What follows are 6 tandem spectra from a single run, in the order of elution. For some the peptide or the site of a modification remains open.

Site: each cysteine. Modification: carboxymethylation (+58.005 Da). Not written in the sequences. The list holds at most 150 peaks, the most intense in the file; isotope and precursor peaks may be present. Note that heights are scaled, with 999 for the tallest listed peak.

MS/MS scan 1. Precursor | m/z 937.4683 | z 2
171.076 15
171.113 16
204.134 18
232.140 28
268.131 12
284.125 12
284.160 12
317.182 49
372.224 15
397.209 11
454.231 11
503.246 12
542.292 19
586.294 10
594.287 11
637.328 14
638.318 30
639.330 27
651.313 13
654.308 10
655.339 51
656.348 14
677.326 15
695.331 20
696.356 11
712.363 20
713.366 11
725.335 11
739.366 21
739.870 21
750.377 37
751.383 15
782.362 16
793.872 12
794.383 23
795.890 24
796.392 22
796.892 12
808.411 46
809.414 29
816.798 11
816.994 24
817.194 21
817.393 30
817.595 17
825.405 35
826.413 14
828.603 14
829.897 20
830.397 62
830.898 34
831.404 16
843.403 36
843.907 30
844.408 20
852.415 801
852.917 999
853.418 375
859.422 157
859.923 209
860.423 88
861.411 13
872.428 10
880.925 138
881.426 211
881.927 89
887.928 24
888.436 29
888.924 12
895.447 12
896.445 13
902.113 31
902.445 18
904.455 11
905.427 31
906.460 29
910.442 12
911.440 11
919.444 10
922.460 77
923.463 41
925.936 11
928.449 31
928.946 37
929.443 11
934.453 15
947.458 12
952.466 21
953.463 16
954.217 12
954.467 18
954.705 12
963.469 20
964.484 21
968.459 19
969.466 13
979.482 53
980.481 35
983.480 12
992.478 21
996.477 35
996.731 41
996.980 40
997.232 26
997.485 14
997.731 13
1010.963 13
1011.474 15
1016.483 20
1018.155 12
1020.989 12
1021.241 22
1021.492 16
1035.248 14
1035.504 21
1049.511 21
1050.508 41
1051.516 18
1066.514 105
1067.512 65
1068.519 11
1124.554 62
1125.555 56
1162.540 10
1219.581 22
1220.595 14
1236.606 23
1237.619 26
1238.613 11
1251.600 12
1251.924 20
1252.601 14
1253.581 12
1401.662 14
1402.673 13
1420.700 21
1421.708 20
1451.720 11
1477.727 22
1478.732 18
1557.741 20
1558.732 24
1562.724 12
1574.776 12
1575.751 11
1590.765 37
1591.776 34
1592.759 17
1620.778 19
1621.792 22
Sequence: IGP[Oxidation]P[Oxidation]GPSGISGPP[Oxidation]GP[Oxidation]P[Oxidation]GPAGK [75%]; something unlisted [25%]
Assignments:
y19²⁺ 13C 852.92
y19²⁺ 852.42
y19²⁺ 13C2 853.42
y20²⁺ 13C 881.43
y20²⁺ 880.93
y12 1066.51
y20²⁺ 13C2 881.93
y10 922.46
y12 13C 1067.51
y11 979.48
y7 655.34
b9 808.41
y10 13C 923.46
p-H2O²⁺ 13C 928.95
y18 1590.77
y19-H2O²⁺ 843.40
y11 13C 980.48
y9 825.41
y18 13C 1591.78
p-H2O²⁺ 928.45
y10-NH3 905.43
y19-H2O²⁺ 13C 843.91
b7 638.32
b9 13C 809.41
y14 13C 1237.62
y18²⁺ 795.89
y14 1236.61
y18²⁺ 13C 796.39
y17 1477.73
b14 1219.58
b12 1049.51
y17²⁺ 739.37
y16 1420.70
b11 952.47
y17²⁺ 13C 739.87
b8 695.33
y16 13C 1421.71
y8 712.36
y19-H2O²⁺ 13C2 844.41
y6 542.29
y2 204.13
y17 13C 1478.73
b11 13C2 954.47
b11 13C 953.46
b2 171.11
b11-H2O 934.45
y4 372.22
b8-H2O 677.33
y9 13C 826.41
b10 13C 896.45
y18²⁺ 13C2 796.89
int. GP[Oxidation]P[Oxidation] 284.13
b10 895.45
int. P[Oxidation]GP 268.13
b3 284.16
y12 13C2 1068.52
y14 13C2 1238.61
y8 13C 713.37
b4 397.21
p-H2O²⁺ 13C2 929.44
b5 454.23

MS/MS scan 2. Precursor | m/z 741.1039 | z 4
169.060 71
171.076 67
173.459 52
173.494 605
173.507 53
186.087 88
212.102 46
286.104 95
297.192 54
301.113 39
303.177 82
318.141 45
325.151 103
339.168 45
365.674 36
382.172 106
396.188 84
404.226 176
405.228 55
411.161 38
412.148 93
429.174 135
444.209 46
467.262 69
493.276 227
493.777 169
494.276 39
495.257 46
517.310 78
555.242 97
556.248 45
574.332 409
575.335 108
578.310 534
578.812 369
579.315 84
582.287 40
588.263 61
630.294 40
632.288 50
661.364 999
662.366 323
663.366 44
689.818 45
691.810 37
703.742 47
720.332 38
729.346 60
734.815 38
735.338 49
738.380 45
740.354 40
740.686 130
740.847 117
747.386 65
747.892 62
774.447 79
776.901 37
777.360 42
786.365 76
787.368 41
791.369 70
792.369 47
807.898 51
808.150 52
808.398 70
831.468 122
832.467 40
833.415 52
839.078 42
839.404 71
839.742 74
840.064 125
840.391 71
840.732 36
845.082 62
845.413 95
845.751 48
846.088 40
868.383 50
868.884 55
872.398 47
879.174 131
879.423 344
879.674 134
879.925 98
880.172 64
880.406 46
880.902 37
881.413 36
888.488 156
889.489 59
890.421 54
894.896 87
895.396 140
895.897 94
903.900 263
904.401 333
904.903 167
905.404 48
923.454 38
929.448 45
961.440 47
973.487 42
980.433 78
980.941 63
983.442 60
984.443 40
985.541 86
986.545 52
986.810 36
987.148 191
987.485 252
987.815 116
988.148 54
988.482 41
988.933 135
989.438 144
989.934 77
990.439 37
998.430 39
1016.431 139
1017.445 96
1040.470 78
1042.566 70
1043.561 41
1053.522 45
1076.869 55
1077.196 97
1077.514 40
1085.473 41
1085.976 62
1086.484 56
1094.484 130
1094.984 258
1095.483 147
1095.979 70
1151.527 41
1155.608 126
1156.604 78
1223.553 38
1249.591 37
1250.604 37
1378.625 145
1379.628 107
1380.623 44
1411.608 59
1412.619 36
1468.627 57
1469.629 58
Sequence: GDAGQP[Oxidation]GEKGSP[Oxidation]GP[Oxidation]QGPP[Oxidation]GAP[Oxidation]GPGGISGITGAR [70%]; something unlisted [30%]
Assignments:
y7 661.36
y13²⁺ 578.31
y6 574.33
y13²⁺ 13C 578.81
b20²⁺ 13C 904.40
y7 13C 662.37
b20²⁺ 903.90
b25²⁺ 13C 1094.98
y11²⁺ 493.28
y4 404.23
y11²⁺ 13C 493.78
b20²⁺ 13C2 904.90
y10 888.49
b25²⁺ 13C2 1095.48
b22²⁺ 13C 989.44
b10-H2O 895.40
b22²⁺ 988.93
b5 429.17
b25²⁺ 1094.48
y13 1155.61
y9 831.47
y6 13C 575.34
int. P[Oxidation]GPGG 382.17
int. GPP[Oxidation]G 325.15
y28³⁺ 13C 845.41
b5-NH3 412.15
int. GQ 186.09
b20-H2O²⁺ 894.90
y11 985.54
int. P[Oxidation]QGP 396.19
y13²⁺ 13C2 579.32
y3 303.18
y8 774.45
y13 13C 1156.60
y5 517.31
b22²⁺ 13C2 989.93
b25²⁺ 13C3 1095.98
y12 1042.57
int. P[Oxidation]G 171.08
y17²⁺ 747.39
y28³⁺ 845.08
b25-NH3²⁺ 1085.98
y17²⁺ 13C 747.89
y10 13C 889.49
b15 1411.61
b16 13C 1469.63
b16 1468.63
b25-NH3²⁺ 13C 1086.48
y4 13C 405.23
b19²⁺ 13C 868.88
y11 13C 986.55
b19²⁺ 868.38
b20²⁺ 13C3 905.40
y28³⁺ 13C2 845.75
int. P[Oxidation]GPGGI 495.26
int. GPG 212.10
int. PP[Oxidation]GA 339.17
y17-H2O²⁺ 738.38
y24²⁺ 1053.52
y7 13C2 663.37
b25-H2O²⁺ 1085.47
y12 13C 1043.56
y9 13C 832.47
y28³⁺ 13C3 846.09
y11²⁺ 13C2 494.28
b4 301.11
b5-H2O 411.16
b16²⁺ 734.82
b22²⁺ 13C3 990.44
b15 13C 1412.62

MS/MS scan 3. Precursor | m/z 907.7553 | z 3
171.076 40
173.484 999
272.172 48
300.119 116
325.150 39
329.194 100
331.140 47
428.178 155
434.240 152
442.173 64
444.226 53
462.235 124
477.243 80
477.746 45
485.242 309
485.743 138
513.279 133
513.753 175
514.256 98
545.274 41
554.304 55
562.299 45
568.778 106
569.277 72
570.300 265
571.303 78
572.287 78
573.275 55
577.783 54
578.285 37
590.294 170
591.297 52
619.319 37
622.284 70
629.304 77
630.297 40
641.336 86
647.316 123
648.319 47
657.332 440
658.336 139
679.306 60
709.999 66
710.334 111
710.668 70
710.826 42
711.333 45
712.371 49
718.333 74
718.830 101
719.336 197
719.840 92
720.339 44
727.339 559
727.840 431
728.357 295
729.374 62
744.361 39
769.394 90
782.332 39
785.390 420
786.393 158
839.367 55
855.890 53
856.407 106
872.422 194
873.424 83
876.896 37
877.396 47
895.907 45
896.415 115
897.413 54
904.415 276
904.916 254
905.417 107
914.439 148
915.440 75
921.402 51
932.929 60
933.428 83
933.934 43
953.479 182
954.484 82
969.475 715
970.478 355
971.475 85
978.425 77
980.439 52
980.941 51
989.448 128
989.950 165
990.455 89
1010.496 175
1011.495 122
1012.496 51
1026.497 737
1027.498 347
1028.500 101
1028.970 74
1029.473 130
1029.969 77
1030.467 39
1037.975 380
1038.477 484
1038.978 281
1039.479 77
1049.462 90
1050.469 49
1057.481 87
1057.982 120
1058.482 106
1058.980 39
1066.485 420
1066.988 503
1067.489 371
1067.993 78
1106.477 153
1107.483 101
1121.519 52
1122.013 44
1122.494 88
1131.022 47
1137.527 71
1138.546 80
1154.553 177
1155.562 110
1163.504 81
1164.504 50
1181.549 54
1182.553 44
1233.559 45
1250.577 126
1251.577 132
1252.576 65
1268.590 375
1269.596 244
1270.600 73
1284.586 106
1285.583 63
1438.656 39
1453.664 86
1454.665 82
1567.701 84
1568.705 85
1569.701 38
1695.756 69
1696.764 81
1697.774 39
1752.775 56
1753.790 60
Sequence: GFSGLQGPP[Oxidation]GPP[Oxidation]GSP[Oxidation]GEQGPSGASGP[Oxidation]AGPR [75%]; something unlisted [25%]
Assignments:
y12 1026.50
y11 969.48
y16²⁺ 727.34
y24²⁺ 13C 1066.99
y23²⁺ 13C 1038.48
y7 657.33
y16²⁺ 13C 727.84
y9 785.39
y24²⁺ 1066.49
y23²⁺ 1037.98
b14 1268.59
y24²⁺ 13C2 1067.49
y11 13C 970.48
y12 13C 1027.50
y11²⁺ 485.24
y23²⁺ 13C2 1038.98
y20²⁺ 904.42
y6 570.30
y20²⁺ 13C 904.92
b14 13C 1269.60
y10 872.42
y13 1154.55
y12²⁺ 513.75
b6 590.29
y22²⁺ 13C 989.95
y9 13C 786.39
int. P[Oxidation]GEQ 428.18
a5 434.24
b10 914.44
y7 13C 658.34
y11²⁺ 13C 485.74
y5 513.28
b14-H2O 13C 1251.58
y23-H2O²⁺ 13C 1029.47
y22²⁺ 989.45
b14-H2O 1250.58
b5 462.24
b7 647.32
y24-H2O²⁺ 13C 1057.98
int. P[Oxidation]GE 300.12
y13 13C 1155.56
y20²⁺ 13C2 905.42
y13-H2O²⁺ 568.78
y24-H2O²⁺ 13C2 1058.48
y16-NH3²⁺ 718.83
y12 13C2 1028.50
y3 329.19
y12²⁺ 13C 514.26
y22²⁺ 13C2 990.46
y24-H2O²⁺ 1057.48
y16 1453.66
b17 13C 1568.71
y11 13C2 971.48
b17 1567.70
y10 13C 873.42
y21²⁺ 13C 933.43
y16 13C 1454.67
b18 13C 1696.76
y6 13C 571.30
y24²⁺ 13C3 1067.99
b6-H2O 572.29
y23-H2O²⁺ 13C2 1029.97
y23²⁺ 13C3 1039.48
b7-H2O 629.30
b10 13C 915.44
y16-H2O²⁺ 718.33
y23-H2O²⁺ 1028.97
b14 13C2 1270.60
y13-H2O²⁺ 13C 569.28
y13-NH3 1137.53
b18 1695.76
b14-H2O 13C2 1252.58
y21²⁺ 932.93
b19 13C 1753.79
b19 1752.78
y13²⁺ 577.78
b13 1181.55
b5-H2O 444.23
y19²⁺ 855.89
b6 13C 591.30
y25-H2O²⁺ 1121.52
y22-H2O²⁺ 980.44
y22-H2O²⁺ 13C 980.94
y2 272.17
b7 13C 648.32
b4-H2O 331.14
y20-NH3²⁺ 895.91
a6 562.30
y25-H2O²⁺ 13C 1122.01
b13 13C 1182.55
y21²⁺ 13C2 933.93
int. P[Oxidation]G 171.08
y24-H2O²⁺ 13C3 1058.98
int. GPP[Oxidation]G 325.15
b8 744.36
b18 13C2 1697.77
b16 1438.66
y23-H2O²⁺ 13C3 1030.47
b17 13C2 1569.70
y13²⁺ 13C 578.29
a7 619.32

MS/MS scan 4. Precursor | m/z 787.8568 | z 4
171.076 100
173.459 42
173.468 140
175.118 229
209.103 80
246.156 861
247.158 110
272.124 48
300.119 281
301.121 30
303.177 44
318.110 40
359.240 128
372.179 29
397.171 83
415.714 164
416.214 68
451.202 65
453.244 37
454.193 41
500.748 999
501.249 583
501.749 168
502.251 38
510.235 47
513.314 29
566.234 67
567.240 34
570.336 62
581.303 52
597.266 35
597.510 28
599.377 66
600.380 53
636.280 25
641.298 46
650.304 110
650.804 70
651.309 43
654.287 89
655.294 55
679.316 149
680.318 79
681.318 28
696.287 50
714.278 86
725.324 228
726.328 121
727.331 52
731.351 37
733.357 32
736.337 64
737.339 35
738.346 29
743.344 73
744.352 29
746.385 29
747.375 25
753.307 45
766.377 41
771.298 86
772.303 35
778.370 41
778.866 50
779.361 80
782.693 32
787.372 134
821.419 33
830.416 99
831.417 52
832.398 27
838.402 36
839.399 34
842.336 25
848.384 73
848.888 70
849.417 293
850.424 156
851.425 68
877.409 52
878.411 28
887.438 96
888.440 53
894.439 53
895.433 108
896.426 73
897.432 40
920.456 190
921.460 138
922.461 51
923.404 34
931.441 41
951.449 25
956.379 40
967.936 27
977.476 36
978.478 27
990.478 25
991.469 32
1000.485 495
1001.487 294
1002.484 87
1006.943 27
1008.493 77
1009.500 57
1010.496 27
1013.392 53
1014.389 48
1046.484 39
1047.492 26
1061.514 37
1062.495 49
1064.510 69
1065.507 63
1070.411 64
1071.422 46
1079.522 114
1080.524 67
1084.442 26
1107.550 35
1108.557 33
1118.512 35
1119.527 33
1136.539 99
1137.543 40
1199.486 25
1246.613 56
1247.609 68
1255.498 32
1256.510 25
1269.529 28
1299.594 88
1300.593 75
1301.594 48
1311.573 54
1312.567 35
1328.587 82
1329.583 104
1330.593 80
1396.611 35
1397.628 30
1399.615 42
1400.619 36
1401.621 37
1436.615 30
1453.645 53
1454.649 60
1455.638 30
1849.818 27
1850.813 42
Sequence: no confident match

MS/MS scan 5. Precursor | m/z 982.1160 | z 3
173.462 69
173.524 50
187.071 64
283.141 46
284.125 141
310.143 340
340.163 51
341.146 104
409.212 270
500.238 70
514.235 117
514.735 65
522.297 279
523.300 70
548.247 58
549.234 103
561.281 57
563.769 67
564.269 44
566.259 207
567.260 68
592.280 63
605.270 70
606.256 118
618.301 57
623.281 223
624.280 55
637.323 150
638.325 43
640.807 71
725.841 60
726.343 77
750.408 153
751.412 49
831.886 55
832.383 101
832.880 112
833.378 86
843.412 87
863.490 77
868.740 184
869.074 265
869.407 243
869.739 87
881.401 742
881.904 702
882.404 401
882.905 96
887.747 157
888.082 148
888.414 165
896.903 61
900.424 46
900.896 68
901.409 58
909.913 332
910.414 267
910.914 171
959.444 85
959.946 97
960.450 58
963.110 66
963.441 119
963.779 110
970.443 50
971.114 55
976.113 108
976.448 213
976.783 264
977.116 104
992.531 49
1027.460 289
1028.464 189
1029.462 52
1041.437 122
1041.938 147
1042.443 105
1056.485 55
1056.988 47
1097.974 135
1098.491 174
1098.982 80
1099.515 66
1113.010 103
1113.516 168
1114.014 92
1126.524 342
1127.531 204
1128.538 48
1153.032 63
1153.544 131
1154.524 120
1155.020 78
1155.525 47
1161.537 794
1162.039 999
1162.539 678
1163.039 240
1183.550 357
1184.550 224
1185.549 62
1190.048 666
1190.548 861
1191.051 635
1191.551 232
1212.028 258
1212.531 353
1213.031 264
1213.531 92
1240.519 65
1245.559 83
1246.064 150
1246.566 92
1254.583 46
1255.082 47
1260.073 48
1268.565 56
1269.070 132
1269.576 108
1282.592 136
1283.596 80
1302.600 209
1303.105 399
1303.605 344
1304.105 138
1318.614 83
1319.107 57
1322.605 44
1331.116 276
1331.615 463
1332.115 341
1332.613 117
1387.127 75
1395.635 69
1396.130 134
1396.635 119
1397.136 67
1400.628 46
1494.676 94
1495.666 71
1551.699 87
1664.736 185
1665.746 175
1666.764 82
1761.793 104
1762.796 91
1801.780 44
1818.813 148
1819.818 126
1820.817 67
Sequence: not identified

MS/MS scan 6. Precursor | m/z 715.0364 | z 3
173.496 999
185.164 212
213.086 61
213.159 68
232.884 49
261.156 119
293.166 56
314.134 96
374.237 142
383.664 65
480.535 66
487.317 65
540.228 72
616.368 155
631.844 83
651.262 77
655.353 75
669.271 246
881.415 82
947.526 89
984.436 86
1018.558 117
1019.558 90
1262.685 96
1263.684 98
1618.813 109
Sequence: VLPDTPEEPFALW[Dioxidation]EILNK [40%]; something unlisted [60%]
Assignments:
int. PDTPEE 669.27
a2 185.16
y5 616.37
y3 374.24
y2 261.16
y8 1018.56
y10 13C 1263.68
y10 1262.69
int. PDT 314.13
y8 13C 1019.56
y7 947.53
y10²⁺ 631.84
b8 881.42
int. PDTPE 540.23
b2 213.16
y4 487.32

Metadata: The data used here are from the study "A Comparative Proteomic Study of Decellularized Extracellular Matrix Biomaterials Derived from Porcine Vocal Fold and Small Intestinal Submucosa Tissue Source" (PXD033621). Species sampled: Sus scrofa. Vocal fold dECM made by NaCl lysis, nuclease and isopropanol washes, then cryomilling. Lysates run as a single stacking gel band, reduced with DTT, alkylated with iodoacetic acid, trypsin digested. Nano-LC C18 3 h gradient, Orbitrap Fusion, HCD top speed. Conditions of this sample: material: small intestinal submucosa; treatment: decellularized (commercial). Proteins were digested with trypsin. Instrument of acquisition: Orbitrap Fusion.